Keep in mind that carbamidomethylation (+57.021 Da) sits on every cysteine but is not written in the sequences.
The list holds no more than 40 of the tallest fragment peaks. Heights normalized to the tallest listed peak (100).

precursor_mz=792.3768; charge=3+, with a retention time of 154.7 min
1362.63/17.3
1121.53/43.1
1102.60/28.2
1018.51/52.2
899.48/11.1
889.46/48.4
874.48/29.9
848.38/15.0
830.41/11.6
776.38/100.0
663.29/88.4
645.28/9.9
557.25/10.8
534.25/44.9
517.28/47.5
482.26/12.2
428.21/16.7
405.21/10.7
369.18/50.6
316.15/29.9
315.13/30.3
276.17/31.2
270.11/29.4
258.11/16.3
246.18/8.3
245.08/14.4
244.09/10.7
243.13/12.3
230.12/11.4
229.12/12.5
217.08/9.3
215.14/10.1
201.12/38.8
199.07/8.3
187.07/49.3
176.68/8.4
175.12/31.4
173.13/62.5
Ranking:
  DAAGLESQLQDTQELLQ(deam)EETR, probability 99%
Formula: C97H159N27O42 | Calculated monoisotopic mass: 2374.1136 Da | Precursor mass error: -2.1 ppm | Bonds covered: 14 of 20 | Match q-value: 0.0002 | Protein match: Myosin-10 (Myh10, Q61879) | Protein positions: 1309-1329 | Species: Mus musculus | Precursor neutral mass: 2374.109 Da | Residues whose order the peaks leave open: D1-A2, S7-Q10, D11-Q13
Peaks accounted for:
- 175.12: y1
- 187.07: b2
- 199.07: ES-H2O internal
- 215.14: LE-CO internal
- 217.08: ES internal
- 230.12: a3
- 243.13: LE internal
- 244.09: QD internal
- 258.11: b3
- 276.17: y2
- 315.13: b4
- 405.21: y3
- 428.21: b5
- 534.25: y4
- 557.25: b6
- 645.28: y5-H2O
- 663.29: y5
- 776.38: y6
- 889.46: y7
- 1018.51: y8
- 1121.53: y20-H2O++
- 1362.63: y11

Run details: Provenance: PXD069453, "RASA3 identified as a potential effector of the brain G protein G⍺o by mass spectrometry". Sample: Mus musculus. Conditions of this sample: material: whole brain lysate immunoprecipitate; treatment: anti-Gαo IP, GDP; dose: 100 µM nucleotide; extract: gel plug in-gel tryptic digest. Cleavage enzyme: trypsin. What were the spectra measured on? Q Exactive Plus.